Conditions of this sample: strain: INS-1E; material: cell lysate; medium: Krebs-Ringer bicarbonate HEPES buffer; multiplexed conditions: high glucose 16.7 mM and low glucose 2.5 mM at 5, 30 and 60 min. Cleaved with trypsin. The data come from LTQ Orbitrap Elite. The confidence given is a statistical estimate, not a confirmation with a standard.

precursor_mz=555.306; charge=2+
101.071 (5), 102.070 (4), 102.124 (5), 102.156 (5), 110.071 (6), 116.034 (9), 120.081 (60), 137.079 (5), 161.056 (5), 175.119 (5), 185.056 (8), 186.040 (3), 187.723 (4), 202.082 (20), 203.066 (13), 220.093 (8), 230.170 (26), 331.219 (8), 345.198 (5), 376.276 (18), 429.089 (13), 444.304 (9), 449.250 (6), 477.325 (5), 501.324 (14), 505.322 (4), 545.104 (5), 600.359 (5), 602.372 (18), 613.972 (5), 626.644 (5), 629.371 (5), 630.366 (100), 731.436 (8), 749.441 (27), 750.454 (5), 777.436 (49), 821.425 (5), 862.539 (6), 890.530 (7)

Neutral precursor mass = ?
In daltons, 1108.597, from (m/z − 1.00728) × 2.

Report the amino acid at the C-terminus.
Serine, symbol S.

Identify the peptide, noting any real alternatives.
[TMT6plex]-TLGEFLNS
ID confidence: almost certain, 99%

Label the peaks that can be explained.
imm F 120.081; y2-H2O 202.082; y2-NH3 203.066; y2 220.093; whole tag 230.170; b1 331.219; b2 444.304; b3 501.324; a4 602.372; b4 630.366; a5 749.441; b5 777.436; b6 890.530

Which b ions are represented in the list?
b1, b2, b3, b4, b5 and b6.

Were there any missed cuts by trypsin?
No missed cleavages.